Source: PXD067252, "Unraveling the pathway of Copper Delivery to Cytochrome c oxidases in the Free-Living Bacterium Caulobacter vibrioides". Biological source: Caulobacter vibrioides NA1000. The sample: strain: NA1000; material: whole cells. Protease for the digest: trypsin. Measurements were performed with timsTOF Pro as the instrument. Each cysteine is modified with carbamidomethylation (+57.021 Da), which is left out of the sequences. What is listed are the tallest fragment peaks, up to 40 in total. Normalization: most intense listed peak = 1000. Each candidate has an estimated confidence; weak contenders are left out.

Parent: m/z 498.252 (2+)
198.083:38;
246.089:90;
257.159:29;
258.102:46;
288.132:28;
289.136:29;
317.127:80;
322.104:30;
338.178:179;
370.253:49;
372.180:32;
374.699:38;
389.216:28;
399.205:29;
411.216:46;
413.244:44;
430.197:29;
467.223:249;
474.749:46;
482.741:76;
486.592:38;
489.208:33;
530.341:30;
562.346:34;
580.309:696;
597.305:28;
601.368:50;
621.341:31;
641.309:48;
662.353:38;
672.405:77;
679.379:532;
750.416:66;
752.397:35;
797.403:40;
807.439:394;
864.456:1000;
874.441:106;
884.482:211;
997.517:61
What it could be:
- MGGAVLEYR: 99%
Explained intensity: 70%; Cleavages seen: 7 of 8; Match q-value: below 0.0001; Source protein: Hot dog superfamily thioesterase (CCNA_00361, A0A0H3C3E4); Position in protein: 227-235; Precursor neutral mass: 994.489 Da; Order taken from the database: Y8-R9
Assigned peaks:
246.089	b3
317.127	b4
338.178	y2
467.223	y3
580.309	y4
662.353	y5-NH3
679.379	y5
750.416	y6
807.439	y7
864.456	y8